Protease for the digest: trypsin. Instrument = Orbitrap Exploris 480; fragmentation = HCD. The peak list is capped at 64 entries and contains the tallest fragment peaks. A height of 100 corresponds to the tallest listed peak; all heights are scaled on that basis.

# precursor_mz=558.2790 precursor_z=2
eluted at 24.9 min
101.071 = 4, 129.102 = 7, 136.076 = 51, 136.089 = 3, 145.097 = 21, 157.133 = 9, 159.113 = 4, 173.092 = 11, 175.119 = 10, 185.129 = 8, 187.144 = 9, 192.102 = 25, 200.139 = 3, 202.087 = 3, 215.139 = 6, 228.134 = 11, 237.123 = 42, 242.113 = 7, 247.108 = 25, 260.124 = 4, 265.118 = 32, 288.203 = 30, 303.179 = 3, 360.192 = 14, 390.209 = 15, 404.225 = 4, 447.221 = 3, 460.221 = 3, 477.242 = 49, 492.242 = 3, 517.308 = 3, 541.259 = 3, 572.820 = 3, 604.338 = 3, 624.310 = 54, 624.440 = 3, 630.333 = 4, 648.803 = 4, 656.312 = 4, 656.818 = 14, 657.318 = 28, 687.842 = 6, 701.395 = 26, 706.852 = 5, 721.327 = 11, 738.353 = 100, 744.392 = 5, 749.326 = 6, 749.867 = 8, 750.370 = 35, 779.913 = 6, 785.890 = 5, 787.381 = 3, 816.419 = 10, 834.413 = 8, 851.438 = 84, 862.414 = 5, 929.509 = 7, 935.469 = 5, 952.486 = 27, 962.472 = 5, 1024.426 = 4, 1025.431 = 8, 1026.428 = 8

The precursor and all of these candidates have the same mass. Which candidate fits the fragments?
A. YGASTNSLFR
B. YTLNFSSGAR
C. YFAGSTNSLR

Best fit: B
Matches among the b and y ions: 2 for A, 10 for B and 3 for C.

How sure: very strong, 99%
What each peak is: y7 (738.353); y8 (851.438); y6 (624.310); immonium Y (136.076); y5 (477.242); a2 (237.123); b2 (265.118); y9 (952.486); b2-H2O (247.108); y4 (390.209); b3-H2O (360.192); y7-NH3 (721.327); int. LN (228.134); y1 (175.119); int. TL-CO (187.144); y8-NH3 (834.413); int. TL (215.139); y3 (303.179); b4 (492.242); int. LN-CO (200.139)
Likely interfering peptide: IAIDDSKIDPSLGATR, 3+, precursor 557.97. Ions: b2 (185.129); y4 (404.225); y5 (517.308); y6 (604.338); y7 (701.395); y8 (816.419); y9 (929.509)